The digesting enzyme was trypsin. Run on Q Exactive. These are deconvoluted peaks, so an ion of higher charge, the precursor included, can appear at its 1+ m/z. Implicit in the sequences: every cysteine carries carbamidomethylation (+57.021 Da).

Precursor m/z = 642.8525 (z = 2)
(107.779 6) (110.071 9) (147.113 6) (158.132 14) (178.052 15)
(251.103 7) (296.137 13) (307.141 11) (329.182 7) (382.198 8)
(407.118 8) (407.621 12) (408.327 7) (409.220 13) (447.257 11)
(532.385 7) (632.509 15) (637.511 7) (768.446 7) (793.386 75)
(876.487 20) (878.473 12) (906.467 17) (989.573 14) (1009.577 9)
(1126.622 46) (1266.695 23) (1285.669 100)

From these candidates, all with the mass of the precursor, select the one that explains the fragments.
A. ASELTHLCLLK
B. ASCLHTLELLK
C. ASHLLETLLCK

Selected: C, ASHLLETLLCK.

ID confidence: 99%
Fragment assignments: 110.071 -> imm. H, 147.113 -> y1, 296.137 -> b3, 307.141 -> y2, 382.198 -> y6^2, 409.220 -> b4, 876.487 -> y7, 989.573 -> y8, 1126.622 -> y9